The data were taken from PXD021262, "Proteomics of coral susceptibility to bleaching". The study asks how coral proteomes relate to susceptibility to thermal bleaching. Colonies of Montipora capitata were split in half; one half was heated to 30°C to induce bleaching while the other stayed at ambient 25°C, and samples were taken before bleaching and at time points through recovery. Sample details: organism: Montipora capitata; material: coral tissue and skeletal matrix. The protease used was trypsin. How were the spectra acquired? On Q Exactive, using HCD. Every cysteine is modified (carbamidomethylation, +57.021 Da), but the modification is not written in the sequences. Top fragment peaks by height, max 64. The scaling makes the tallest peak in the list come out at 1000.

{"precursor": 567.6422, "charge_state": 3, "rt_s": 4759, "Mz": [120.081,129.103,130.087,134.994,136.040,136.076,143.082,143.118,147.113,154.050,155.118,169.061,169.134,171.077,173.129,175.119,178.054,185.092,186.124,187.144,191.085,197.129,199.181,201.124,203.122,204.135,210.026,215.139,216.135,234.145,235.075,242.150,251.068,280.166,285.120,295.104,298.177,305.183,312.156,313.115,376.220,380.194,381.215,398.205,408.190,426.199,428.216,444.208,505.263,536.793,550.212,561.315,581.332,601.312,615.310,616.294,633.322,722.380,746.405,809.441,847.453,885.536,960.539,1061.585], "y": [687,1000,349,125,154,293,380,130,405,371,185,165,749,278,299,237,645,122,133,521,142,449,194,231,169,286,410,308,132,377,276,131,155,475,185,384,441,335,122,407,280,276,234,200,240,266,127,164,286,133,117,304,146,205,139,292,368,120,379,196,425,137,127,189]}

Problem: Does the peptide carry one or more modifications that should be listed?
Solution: Nope.

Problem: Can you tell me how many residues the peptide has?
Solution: 17 residues in total.

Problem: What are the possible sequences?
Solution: EGGSIPVTLTLQEATGK
How sure: confident, 99%

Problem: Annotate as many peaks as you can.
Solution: 129.103 = y1-18 | 130.087 = y1-17 | 147.113 = y1 | 169.061 = b2-18 | 186.124 = y2-18 | 204.135 = y2 | 280.166 = int. SIP-18 | 298.177 = int. SIP | 305.183 = y3 | 313.115 = b4-18 | 376.220 = y4 | 426.199 = b5-18 | 444.208 = b5 | 505.263 = y5 | 615.310 = y6-18 | 616.294 = y6-17 | 633.322 = y6 | 746.405 = y7 | 847.453 = y8 | 960.539 = y9 | 1061.585 = y10

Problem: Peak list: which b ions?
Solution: b5.

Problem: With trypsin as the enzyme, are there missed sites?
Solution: No missed sites.